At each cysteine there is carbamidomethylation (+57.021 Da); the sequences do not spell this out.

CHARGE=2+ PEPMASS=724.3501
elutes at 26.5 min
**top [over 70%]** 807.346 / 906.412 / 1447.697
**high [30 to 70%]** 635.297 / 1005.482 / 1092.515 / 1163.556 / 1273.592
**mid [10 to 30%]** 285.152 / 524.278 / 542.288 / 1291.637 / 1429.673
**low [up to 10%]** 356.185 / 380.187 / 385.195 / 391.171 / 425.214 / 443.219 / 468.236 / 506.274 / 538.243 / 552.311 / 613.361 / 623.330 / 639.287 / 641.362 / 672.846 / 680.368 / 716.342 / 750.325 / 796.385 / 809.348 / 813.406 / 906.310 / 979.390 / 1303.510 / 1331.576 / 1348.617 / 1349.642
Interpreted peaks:
  1447.697 precursor
  807.346 y7
  906.412 y8
  1092.515 y10
  635.297 y5
  1163.556 y11
  1005.482 y9
  1273.592 y12-H2O
  524.278 b6-H2O
  542.288 b6
  285.152 b3
  356.185 b4
  641.362 b7
  813.406 b9
  750.325 y6
  443.219 b5
  425.214 b5-H2O
  613.361 a7
  1348.617 y13
  680.368 b8-H2O
  796.385 b9-NH3
  538.243 y4
Peptide call: VGQASVVGDPFEDK
Certainty: very high, 99%
Mods: none
Elemental formula: C63H98N16O23
Monoisotopic mass: 1446.6991 Da
Precursor mass error: -9.3 ppm
Matched intensity: 85%
Backbone bonds with an ion: 9 of 13
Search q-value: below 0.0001
Protein: aldehyde dehydrogenase (NAD(+)) (PDIGIT_LOCUS9962, A0A9W4UIK8)
Location: 367-380
Precursor neutral mass: 1446.686 Da
Residues the ladder does not order: G2-Q3, F11-K14

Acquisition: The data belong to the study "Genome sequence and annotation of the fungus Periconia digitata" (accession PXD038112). Sample species: Periconia digitata. Proteins were subjected to digestion with trypsin. Mass spectrometer: timsTOF Pro.